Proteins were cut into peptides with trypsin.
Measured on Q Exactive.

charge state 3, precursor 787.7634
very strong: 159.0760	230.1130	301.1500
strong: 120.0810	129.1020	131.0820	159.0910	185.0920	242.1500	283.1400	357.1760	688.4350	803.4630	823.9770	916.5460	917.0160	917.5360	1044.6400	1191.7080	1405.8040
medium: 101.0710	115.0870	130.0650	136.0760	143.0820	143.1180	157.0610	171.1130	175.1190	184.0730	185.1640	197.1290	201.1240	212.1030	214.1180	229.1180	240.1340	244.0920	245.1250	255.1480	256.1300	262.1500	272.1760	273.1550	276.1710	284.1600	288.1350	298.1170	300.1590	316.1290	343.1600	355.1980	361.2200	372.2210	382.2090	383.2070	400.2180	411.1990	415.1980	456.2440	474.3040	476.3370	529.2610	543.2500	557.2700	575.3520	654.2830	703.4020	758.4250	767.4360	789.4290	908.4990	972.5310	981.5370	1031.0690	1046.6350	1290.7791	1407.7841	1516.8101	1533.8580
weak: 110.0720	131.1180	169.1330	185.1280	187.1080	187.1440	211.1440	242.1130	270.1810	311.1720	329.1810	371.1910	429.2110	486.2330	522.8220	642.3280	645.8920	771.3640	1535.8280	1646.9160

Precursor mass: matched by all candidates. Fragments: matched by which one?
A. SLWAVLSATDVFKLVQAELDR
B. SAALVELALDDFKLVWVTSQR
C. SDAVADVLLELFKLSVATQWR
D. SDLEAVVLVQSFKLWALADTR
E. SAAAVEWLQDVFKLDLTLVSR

Answer: E

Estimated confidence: firm, 99%
Fragment matches:
  230.1130 b3
  159.0760 b2
  301.1500 b4
  1191.7080 y10
  916.5460 y8
  131.0820 a2
  803.4630 y7
  688.4350 y6
  1044.6400 y9
  159.0910 imm. W
  120.0810 imm. F
  357.1760 internal LQD
  1405.8040 y12
  242.1500 internal LQ
  283.1400 b4-H2O
  917.0160 y15^2
  823.9770 y14^2
  1290.7791 y11
  175.1190 y1
  316.1290 internal EW
  575.3520 y5
  143.0820 internal AA
  229.1180 internal VE
  1533.8580 y13
  171.1130 internal AV
  262.1500 y2
  273.1550 a4
  143.1180 internal AV-CO
  244.0920 internal QD
  361.2200 y3
  767.4360 y13^2
  981.5370 y16^2
  298.1170 internal EW-H2O
  415.1980 internal VEW
  758.4250 y13-H2O^2
  276.1710 internal FK
  400.2180 b5
  343.1600 internal QDV
  474.3040 y4
  212.1030 b3-H2O
  1031.0690 y17^2
  411.1990 internal EWL-H2O
  115.0870 internal AA-CO
  101.0710 imm. Q
  288.1350 internal EW-CO
  214.1180 internal AAA
  972.5310 y16-H2O^2
  201.1240 internal VE-CO
  382.2090 b5-H2O
  372.2210 a5
  529.2610 b6
  908.4990 y15-NH3^2
  703.4020 y12^2
  456.2440 internal LQDV
  557.2700 internal EWLQ
  245.1250 y2-NH3
  486.2330 internal AVEW
  645.8920 y11^2
  522.8220 y9^2
  187.1080 internal VS
  429.2110 internal EWL
  371.1910 internal AAVE